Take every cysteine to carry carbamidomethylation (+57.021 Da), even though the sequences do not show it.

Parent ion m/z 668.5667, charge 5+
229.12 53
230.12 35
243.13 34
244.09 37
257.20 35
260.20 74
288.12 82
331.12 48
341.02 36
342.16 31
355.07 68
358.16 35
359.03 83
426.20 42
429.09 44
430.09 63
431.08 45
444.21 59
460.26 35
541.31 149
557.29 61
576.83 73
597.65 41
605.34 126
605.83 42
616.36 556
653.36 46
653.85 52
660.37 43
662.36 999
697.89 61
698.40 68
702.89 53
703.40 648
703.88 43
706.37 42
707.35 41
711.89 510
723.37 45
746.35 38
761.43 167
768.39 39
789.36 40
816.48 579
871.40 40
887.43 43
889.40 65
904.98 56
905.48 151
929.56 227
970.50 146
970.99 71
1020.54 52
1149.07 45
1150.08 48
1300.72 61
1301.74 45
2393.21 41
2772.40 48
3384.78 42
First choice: KKYPNHTVIAGNVVTGEMVEELILSGADIIK
Reliability: 99%
Not ruled out: none
Mods: none
Chemical formula: C149H248N38O46S
Error: +0.5 ppm
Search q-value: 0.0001
Measured neutral mass: 3337.797 Da
Identified fragments: 260.20 y2, 616.36 y6, 703.40 y7, 816.48 y8, 929.56 y9, 1300.72 y12, 257.20 b2, 541.31 b9^2, 576.83 b10^2, 605.34 b11^2, 662.36 b12^2, 711.89 b13^2, 761.43 b14^2, 904.98 b17^2, 970.50 b18^2, 723.37 b20^3, 1149.07 b21^2, 653.36 b12-18^2, 653.85 b12-17^2, 702.89 b13-18^2, 2393.21 b22-17, 229.12 int(VE), 243.13 int(EL), 288.12 int(TGE), 331.12 int(SGAD), 358.16 int(VEE)

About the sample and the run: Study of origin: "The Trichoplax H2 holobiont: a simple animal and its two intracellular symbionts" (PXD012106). Sample: Trichoplax sp. H2. Sample conditions: material: whole animals. Cleavage enzyme: trypsin. The spectra come from Q Exactive, and fragmentation was by HCD.